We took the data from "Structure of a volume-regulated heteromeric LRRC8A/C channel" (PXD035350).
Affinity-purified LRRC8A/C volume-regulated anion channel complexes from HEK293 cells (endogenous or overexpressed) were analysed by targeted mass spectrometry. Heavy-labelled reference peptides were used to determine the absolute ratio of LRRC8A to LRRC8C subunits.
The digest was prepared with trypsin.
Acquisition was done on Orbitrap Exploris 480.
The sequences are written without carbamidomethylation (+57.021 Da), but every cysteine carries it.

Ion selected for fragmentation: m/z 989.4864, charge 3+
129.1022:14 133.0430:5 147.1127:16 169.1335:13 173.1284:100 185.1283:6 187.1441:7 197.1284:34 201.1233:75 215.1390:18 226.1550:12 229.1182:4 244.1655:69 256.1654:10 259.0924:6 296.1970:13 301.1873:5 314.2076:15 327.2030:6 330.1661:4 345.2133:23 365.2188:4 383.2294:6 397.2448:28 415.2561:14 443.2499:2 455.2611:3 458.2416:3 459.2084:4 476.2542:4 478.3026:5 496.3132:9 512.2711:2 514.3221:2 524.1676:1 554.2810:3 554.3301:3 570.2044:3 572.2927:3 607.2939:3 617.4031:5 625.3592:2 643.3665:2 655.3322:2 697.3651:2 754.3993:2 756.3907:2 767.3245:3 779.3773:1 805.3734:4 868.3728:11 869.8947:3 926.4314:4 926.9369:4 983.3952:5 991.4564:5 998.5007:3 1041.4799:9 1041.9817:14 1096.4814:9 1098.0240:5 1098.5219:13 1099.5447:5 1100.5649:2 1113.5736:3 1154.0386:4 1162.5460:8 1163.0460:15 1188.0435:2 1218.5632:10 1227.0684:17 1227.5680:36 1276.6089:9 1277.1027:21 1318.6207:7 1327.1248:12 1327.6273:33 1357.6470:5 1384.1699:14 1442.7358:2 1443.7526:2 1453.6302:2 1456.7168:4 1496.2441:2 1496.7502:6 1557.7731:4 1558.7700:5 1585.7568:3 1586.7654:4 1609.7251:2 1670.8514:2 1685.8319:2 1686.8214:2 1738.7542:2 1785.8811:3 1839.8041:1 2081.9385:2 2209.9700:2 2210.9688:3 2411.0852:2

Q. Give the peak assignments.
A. 147.1127 y1, 244.1655 y2, 345.2133 y3, 476.2542 y4, 607.2939 y5, 767.3245 y6, 868.3728 y7, 983.3952 y8, 1096.4814 y9, 1453.6302 y12, 1609.7251 y13, 805.3734 y13^2+, 869.8947 y14^2+, 926.4314 y15^2+, 2081.9385 y17, 1041.4799 y17^2+, 1098.0240 y18^2+, 1162.5460 y19^2+, 1227.0684 y20^2+, 1276.6089 y21^2+, 1327.1248 y22^2+, 201.1233 b2, 314.2076 b3, 415.2561 b4, 514.3221 b5, 643.3665 b6, 1100.5649 b19^2+, 129.1022 y1-H2O, 226.1550 y2-H2O, 327.2030 y3-H2O, 458.2416 y4-H2O, 1154.0386 y19-NH3^2+, 1218.5632 y20-NH3^2+, 1318.6207 y22-NH3^2+, 296.1970 b3-H2O, 397.2448 b4-H2O, 496.3132 b5-H2O, 625.3592 b6-H2O, 754.3993 b7-H2O, 173.1284 a2, 187.1441 IT-CO internal, 197.1284 IT-H2O internal, 215.1390 IT internal, 229.1182 VE internal, 259.0924 EE internal, 330.1661 TVE internal, 443.2499 ITVE internal, 459.2084 TVEE internal, 524.1676 TCMM internal, 133.0430 imm C(cam), 926.9369 y15^2+ M+1, 1041.9817 y17^2+ M+1, 1098.5219 y18^2+ M+1, 1163.0460 y19^2+ M+1, 1227.5680 y20^2+ M+1, 1277.1027 y21^2+ M+1, 1327.6273 y22^2+ M+1

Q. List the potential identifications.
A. {"SIITVEELTEIERLEDLDTCMMTPK": "high, 99%"}

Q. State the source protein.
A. F-actin-uncapping protein LRRC16A (CARMIL1, Q5VZK9, Homo sapiens), residues 894 to 918.

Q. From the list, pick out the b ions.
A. b2, b3, b4, b5, b6 and b19.